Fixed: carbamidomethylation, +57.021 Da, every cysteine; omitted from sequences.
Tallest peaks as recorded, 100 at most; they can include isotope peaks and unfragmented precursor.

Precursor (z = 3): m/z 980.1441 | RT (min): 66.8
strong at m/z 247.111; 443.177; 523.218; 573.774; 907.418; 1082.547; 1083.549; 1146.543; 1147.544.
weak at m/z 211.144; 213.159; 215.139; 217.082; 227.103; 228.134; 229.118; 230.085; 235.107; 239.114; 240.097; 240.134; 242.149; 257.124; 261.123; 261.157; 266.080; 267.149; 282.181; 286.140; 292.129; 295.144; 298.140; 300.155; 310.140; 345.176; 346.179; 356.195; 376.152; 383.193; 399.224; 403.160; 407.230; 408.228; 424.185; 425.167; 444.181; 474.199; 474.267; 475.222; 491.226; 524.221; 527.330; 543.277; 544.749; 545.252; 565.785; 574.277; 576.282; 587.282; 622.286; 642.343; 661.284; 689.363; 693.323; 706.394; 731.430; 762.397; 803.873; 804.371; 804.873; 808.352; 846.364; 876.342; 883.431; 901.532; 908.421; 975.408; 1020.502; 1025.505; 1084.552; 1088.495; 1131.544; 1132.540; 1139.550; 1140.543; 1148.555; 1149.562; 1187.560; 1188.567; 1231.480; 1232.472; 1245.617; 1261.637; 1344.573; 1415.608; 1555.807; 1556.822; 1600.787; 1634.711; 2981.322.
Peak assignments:
  266.080 y_2 +SC
  523.218 y_4 +KE
  622.286 y_5 +V
  693.323 y_6 +A
  808.352 y_7 +D
  907.418 y_8 +V
  1020.502 y_9 +I
  1261.637 y_11 +LQ
  1082.547 y_19++
  247.111 b_2 +VM(+15.99)
  346.179 b_3 +V
  475.222 b_4 +E
  661.284 b_6 +GE
  846.364 b_8 +NA
  975.408 b_9 +E
  1088.495 b_10 +L
  1187.560 b_11 +V
  1131.544 y_10-NH3
  565.785 y_10-H2O++
  282.181 b_3-CH4SO
  286.140 int. VEG
  345.176 int. KES
  356.195 int. VQQ
  376.152 int. M(+15.99)VE
  399.224 int. IVDA
  491.226 int. QQYA
  524.221 y_4 iso1
  908.421 y_8 iso1
  1132.540 y_10-NH3 iso1
  1188.567 b_11 iso1
Ranking:
  VM(+15.99)VEGENAELVQQYALQIVDAVKESC, secure
Modifications: oxidation on M2; Molecular formula: C125H204N32O45S2; Calculated mass: 2937.4100 Da; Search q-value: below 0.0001; Organism: Aliivibrio salmonicida; Observed mass: 2937.410 Da; Order taken from the database: V1-M2, G5-E6, Q12-A15, L16-Q17, K23-E24, S25-C26
Probably mixed in: ANDDDEQTRADIAFAFQEAVADTLAIK, 3+, precursor 980.14. Ions: y_7 731.430, y_9 901.532, b_11 1231.480, b_12 1344.573, b_13 1415.608

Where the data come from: The sample is from Aliivibrio salmonicida LFI1238. The sample: strain: LFI1238; medium: minimal medium with 1% beta-chitin as sole carbon source; time: mid-exponential phase. Digested with trypsin. Acquired on Q Exactive with HCD.